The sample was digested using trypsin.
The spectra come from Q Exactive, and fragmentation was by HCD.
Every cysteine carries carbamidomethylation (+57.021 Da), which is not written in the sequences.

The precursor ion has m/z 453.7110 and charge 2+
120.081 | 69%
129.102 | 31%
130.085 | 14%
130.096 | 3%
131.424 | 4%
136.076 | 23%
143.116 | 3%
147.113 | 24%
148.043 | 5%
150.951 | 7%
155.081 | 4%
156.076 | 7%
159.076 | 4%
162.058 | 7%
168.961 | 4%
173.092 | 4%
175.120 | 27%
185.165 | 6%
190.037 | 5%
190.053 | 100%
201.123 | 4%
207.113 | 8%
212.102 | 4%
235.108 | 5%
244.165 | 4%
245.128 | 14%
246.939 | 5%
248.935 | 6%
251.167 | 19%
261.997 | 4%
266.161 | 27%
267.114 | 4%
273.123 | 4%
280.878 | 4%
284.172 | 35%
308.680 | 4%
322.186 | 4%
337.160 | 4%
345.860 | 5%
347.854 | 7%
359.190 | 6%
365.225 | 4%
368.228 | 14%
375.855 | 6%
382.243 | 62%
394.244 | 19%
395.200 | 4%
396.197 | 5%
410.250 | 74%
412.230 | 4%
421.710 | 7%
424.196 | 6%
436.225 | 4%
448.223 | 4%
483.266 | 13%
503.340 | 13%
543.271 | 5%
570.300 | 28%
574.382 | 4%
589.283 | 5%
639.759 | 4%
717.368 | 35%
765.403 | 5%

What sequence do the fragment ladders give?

Neutral mass 905.407 Da (precursor m/z 453.7110, 2+).

In the y series, reading runs from the C-terminus and begins at water plus a proton (19.018):
y1 147.113: +128.095 = K
y2 284.172: +137.059 = H
y3 412.230: +128.058 = Q
y4 483.266: +71.036 = A
y5 570.300: +87.034 = S
y6 717.368: +147.068 = F
From the last y ion to the intact peptide (MH+): 189.05 = M(+15.99) with the terminal +42.01

The match is the peptide [+42.0106]-M[+15.9949]FSAQHK. Its calculated mass is 905.407 Da.

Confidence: firm, 99%
Peaks accounted for: 120.081 is Imm-F, 129.102 is y1-H2O, 130.085 is y1-NH3, 147.113 is y1, 162.058 is a1, 190.053 is b1, 266.161 is y2-H2O, 273.123 is b2-CH4SO, 284.172 is y2, 337.160 is internal AQH, 359.190 is y6++, 395.200 is y3-NH3, 412.230 is y3, 421.710 is precursor-CH4SO++, 424.196 is internal SAQH, 483.266 is y4, 570.300 is y5, 717.368 is y6